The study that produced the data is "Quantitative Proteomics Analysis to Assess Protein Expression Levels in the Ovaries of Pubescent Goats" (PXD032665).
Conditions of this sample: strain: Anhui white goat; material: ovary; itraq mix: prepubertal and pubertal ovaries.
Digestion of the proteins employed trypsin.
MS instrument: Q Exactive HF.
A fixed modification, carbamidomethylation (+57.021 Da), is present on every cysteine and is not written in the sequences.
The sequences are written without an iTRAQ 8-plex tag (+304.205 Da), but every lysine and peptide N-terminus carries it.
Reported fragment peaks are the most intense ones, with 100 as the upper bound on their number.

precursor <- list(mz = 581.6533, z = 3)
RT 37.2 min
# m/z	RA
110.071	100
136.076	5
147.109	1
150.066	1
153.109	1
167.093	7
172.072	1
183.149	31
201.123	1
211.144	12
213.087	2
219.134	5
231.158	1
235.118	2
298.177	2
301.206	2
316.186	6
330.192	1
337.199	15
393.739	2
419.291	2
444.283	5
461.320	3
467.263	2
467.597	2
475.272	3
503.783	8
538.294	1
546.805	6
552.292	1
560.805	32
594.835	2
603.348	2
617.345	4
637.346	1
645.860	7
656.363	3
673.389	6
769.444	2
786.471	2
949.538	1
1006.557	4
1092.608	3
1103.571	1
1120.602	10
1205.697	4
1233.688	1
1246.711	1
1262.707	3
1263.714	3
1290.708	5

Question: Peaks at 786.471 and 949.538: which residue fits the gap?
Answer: The residue matching the gap of 163.067 is tyrosine (Y), residue mass 163.063.

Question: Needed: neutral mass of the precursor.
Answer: The value is 1741.938 Da, the product of (m/z − 1.00728) and 3.

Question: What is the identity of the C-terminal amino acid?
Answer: S (serine).

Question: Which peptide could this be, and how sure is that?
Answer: {"RPDLYGNLGHPLS": "99%"}

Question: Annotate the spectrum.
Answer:
| m/z | ion |
|---|---|
| 110.071 | imm. H |
| 560.805 | b7 2+ |
| 183.149 | internal PL-CO |
| 337.199 | b3 2+ |
| 211.144 | internal PL |
| 1120.602 | b7 |
| 503.783 | b6 2+ |
| 645.860 | b9 2+ |
| 673.389 | b3 |
| 316.186 | y3 |
| 136.076 | imm. Y |
| 1290.708 | b9 |
| 219.134 | y2 |
| 617.345 | b8 2+ |
| 1205.697 | a8 |
| 1006.557 | b6 |
| 475.272 | b5 2+ |
| 1092.608 | a7 |
| 1263.714 | a9 M+1 |
| 656.363 | b3-NH3 |
| 1262.707 | a9 |
| 298.177 | y3-H2O |
| 393.739 | b4 2+ |
| 213.087 | internal PD |
| 235.118 | internal HP |
| 786.471 | b4 |
| 769.444 | b4-NH3 |
| 201.123 | y2-H2O |
| 231.158 | b1 2+ |
| 949.538 | b5 |
| 552.292 | b7-NH3 2+ |
| 1233.688 | b8 |
| 172.072 | internal GN |
| 1103.571 | b7-NH3 |
| 637.346 | b9-NH3 2+ |

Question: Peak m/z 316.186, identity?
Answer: The peak at m/z 316.186 is y3: the last 3 residues (PLS), charge 1+.